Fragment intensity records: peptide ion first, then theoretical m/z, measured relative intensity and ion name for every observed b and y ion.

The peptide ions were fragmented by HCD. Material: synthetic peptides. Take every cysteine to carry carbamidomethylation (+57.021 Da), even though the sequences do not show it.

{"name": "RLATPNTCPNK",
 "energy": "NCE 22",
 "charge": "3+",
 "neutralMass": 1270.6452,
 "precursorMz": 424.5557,
 "peaks": [[442.2773, 999, "b4"], [415.6949, 518, "y7(2+)"], [358.2085, 461, "y3"], [619.2868, 304, "y5"], [341.2296, 225, "b3"], [653.3729, 198, "b6"], [518.2391, 178, "y4"], [377.7140, 139, "b7(2+)"], [733.3298, 135, "y6"], [310.1471, 90, "y5(2+)"], [147.1128, 69, "y1"], [830.3825, 61, "y7"], [754.4206, 48, "b7"], [270.1686, 33, "b5(2+)"], [327.1901, 25, "b6(2+)"], [259.6232, 18, "y4(2+)"], [221.6423, 17, "b4(2+)"], [270.1924, 16, "b2"], [914.4512, 8, "b8"], [466.2187, 8, "y8(2+)"], [179.6079, 7, "y3(2+)"]]}

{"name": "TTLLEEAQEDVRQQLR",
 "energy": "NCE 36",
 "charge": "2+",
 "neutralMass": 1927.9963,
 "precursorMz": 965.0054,
 "peaks": [[799.4897, 999, "y6"], [175.1190, 831, "y1"], [621.8311, 671, "y10(2+)"], [686.3524, 563, "y11(2+)"], [203.1026, 448, "b2"], [316.1867, 446, "b3"], [544.3202, 287, "y4"], [914.4816, 276, "y15(2+)"], [429.2708, 129, "b4"], [807.4157, 116, "y13(2+)"], [288.2030, 94, "y2"]]}

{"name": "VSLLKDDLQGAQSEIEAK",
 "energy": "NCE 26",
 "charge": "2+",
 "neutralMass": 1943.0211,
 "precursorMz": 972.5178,
 "peaks": [[1403.6649, 999, "y13"], [932.4683, 965, "y9"], [300.1918, 824, "b3"], [218.1499, 565, "y2"], [1531.7599, 534, "y14"], [822.9256, 461, "y15(2+)"], [1060.5270, 436, "y10"], [766.3835, 435, "y14(2+)"], [771.4247, 429, "b7"], [1012.5673, 396, "b9"], [347.1925, 392, "y3"], [1288.6379, 378, "y12"], [413.2758, 360, "b4"], [884.5088, 339, "b8"], [879.4677, 328, "y16(2+)"], [676.3512, 324, "y6"], [460.2766, 323, "y4"], [1173.6110, 309, "y11"], [656.3978, 293, "b6"], [804.4098, 284, "y7"], [922.9836, 239, "y17(2+)"], [1484.7592, 211, "b14"], [1140.6259, 187, "b11"], [147.1128, 180, "y1"], [1597.8431, 176, "b15"], [589.3192, 174, "y5"], [875.4469, 168, "y8"], [1268.6844, 160, "b12"], [863.9465, 137, "b16(2+)"], [541.3708, 115, "b5"], [1069.5887, 113, "b10"], [187.1077, 103, "b2"]]}

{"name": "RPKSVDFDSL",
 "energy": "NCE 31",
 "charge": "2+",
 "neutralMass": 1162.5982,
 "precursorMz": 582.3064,
 "peaks": [[945.4789, 999, "b8"], [473.2431, 921, "b8(2+)"], [683.3835, 799, "b6"], [219.1339, 754, "y2"], [516.7591, 411, "b9(2+)"], [132.1019, 291, "y1"], [830.4519, 266, "b7"], [254.1611, 253, "b2"], [568.3566, 221, "b5"], [1032.5109, 216, "b9"], [342.1954, 176, "b6(2+)"], [415.7296, 175, "b7(2+)"], [382.2561, 111, "b3"], [469.2881, 87, "b4"], [334.1609, 70, "y3"]]}

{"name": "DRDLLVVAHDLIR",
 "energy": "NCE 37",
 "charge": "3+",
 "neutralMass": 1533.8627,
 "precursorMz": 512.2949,
 "peaks": [[613.3304, 999, "b5"], [712.3988, 912, "b6"], [516.3140, 733, "y4"], [724.4100, 709, "y6"], [653.3729, 594, "y5"], [327.1901, 589, "y5(2+)"], [401.2871, 457, "y3"], [500.2463, 374, "b4"], [823.4785, 361, "y7"], [811.4672, 279, "b7"], [175.1190, 276, "y1"], [882.5043, 214, "b8"], [362.7086, 190, "y6(2+)"], [387.1623, 145, "b3"], [567.7988, 122, "b10(2+)"], [922.5469, 65, "y8"], [288.2030, 52, "y2"], [412.2429, 51, "y7(2+)"], [510.2853, 32, "b9(2+)"], [272.1353, 29, "b2"], [518.3191, 23, "y9(2+)"], [461.7771, 21, "y8(2+)"], [307.1689, 20, "b5(2+)"], [624.3408, 14, "b11(2+)"], [356.7030, 12, "b6(2+)"], [406.2372, 7, "b7(2+)"]]}

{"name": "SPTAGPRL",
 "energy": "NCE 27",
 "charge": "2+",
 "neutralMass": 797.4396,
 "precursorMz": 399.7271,
 "peaks": [[614.3621, 999, "y6"], [356.2110, 758, "y7(2+)"], [513.3143, 710, "y5"], [442.2773, 638, "y4"], [185.0921, 299, "b2"], [385.2558, 122, "y3"], [286.1397, 83, "b3"], [711.4148, 59, "y7"], [307.6847, 43, "y6(2+)"], [257.1608, 39, "y5(2+)"], [357.1768, 38, "b4"], [334.1797, 27, "b7(2+)"], [414.1983, 12, "b5"], [132.1019, 5, "y1"]]}

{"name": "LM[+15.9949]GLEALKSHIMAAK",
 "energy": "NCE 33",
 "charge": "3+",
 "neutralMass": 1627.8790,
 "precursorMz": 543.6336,
 "peaks": [[684.8870, 999, "y13(2+)"], [147.1128, 665, "y1"], [758.4047, 575, "y14(2+)"], [757.4025, 556, "y7"], [885.4975, 337, "y8"], [420.2275, 292, "y4"], [535.3130, 289, "y10(2+)"], [318.1482, 277, "b3"], [218.1499, 260, "y2"], [599.8343, 237, "y11(2+)"], [289.1870, 220, "y3"], [261.1267, 202, "b2"], [670.3705, 180, "y6"], [533.3116, 177, "y5"], [443.2524, 152, "y8(2+)"], [998.5815, 149, "y9"], [335.6889, 127, "y6(2+)"], [1069.6187, 125, "y10"], [656.3763, 118, "y12(2+)"], [379.2049, 64, "y7(2+)"], [1198.6613, 53, "y11"], [499.7944, 49, "y9(2+)"], [706.3754, 46, "b13(2+)"], [631.3120, 46, "b6"], [548.7946, 41, "b10(2+)"]]}

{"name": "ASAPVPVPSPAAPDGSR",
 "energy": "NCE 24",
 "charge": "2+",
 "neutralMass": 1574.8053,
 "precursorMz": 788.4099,
 "peaks": [[1150.5851, 999, "y12"], [954.4639, 944, "y10"], [673.8568, 588, "y14(2+)"], [575.7962, 519, "y12(2+)"], [426.2347, 404, "b5"], [622.3559, 297, "b7"], [477.7356, 287, "y10(2+)"], [709.3754, 192, "y15(2+)"], [327.1663, 112, "b4"], [531.2521, 102, "y5"], [770.3792, 97, "y8"], [319.1725, 56, "y3"], [1045.5676, 42, "b12"], [1346.7063, 35, "y14"], [1053.5323, 30, "y11"], [523.2875, 29, "b6"], [1249.6536, 28, "y13"], [806.4407, 27, "b9"], [602.2892, 26, "y6"], [385.6932, 25, "y8(2+)"], [857.4112, 20, "y9"], [625.3304, 14, "y13(2+)"], [230.1135, 11, "b3"], [752.8914, 8, "y16(2+)"], [175.1190, 8, "y1"], [1257.6473, 7, "b14"], [527.2698, 7, "y11(2+)"], [974.5306, 6, "b11"], [673.3264, 5, "y7"], [719.4086, 4, "b8"], [262.1510, 3, "y2"]]}

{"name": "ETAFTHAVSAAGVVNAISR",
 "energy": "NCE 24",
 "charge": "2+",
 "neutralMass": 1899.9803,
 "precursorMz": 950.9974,
 "peaks": [[1044.5796, 999, "y11"], [857.4152, 803, "b8"], [1143.6481, 682, "y12"], [758.3468, 636, "b7"], [1214.6852, 546, "y13"], [815.4734, 403, "y8"], [886.5105, 344, "y9"], [1351.7440, 342, "y14"], [676.3757, 328, "y14(2+)"], [687.3097, 299, "b6"], [175.1190, 280, "y1"], [957.5476, 234, "y10"], [659.3835, 233, "y6"], [1086.5215, 192, "b11"], [1242.6113, 182, "b13"], [800.4337, 171, "y16(2+)"], [726.8995, 144, "y15(2+)"], [560.3151, 137, "y5"], [1015.4843, 127, "b10"]]}

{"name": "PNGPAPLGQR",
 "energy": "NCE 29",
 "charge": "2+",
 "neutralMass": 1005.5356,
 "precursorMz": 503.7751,
 "peaks": [[570.3358, 999, "y5"], [795.4471, 944, "y8"], [212.1030, 683, "b2"], [738.4257, 434, "y7"], [269.1244, 353, "b3"], [909.4901, 343, "y9"], [369.7165, 247, "y7(2+)"], [360.1990, 152, "y3"], [641.3729, 149, "y6"], [175.1190, 139, "y1"], [437.2143, 117, "b5"], [398.2272, 108, "y8(2+)"], [455.2487, 103, "y9(2+)"], [285.6715, 84, "y5(2+)"], [473.2831, 56, "y4"], [303.1775, 20, "y2"], [366.1772, 11, "b4"]]}

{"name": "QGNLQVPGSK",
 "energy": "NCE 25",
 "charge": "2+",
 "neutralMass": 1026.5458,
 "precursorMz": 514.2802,
 "peaks": [[388.2191, 999, "y4"], [487.2875, 342, "y5"], [615.3461, 256, "y6"], [728.4301, 95, "y7"], [413.2143, 87, "b4"], [842.4730, 85, "y8"], [899.4945, 69, "y9"], [640.3413, 61, "b6"], [300.1302, 51, "b3"], [186.0873, 49, "b2"], [291.1663, 45, "y3"], [147.1128, 29, "y1"], [364.7187, 25, "y7(2+)"], [541.2729, 23, "b5"], [234.1448, 19, "y2"], [421.7402, 17, "y8(2+)"], [881.4476, 6, "b9"]]}

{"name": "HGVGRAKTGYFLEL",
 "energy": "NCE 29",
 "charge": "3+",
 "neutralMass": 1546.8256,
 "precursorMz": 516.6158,
 "peaks": [[644.3515, 999, "b12(2+)"], [587.8094, 719, "b11(2+)"], [708.8727, 588, "b13(2+)"], [132.1019, 373, "y1"], [195.0876, 118, "b2"], [514.2752, 114, "b10(2+)"], [261.1445, 78, "y2"], [294.1561, 47, "b3"], [706.4107, 45, "b7"], [705.8906, 32, "y13(2+)"], [507.2786, 26, "b5"], [374.2286, 19, "y3"], [578.3157, 15, "b6"], [627.8457, 12, "y11(2+)"], [432.7436, 11, "b9(2+)"], [1174.6116, 11, "b11"], [404.2328, 8, "b8(2+)"], [1027.5432, 8, "b10"], [254.1430, 5, "b5(2+)"]]}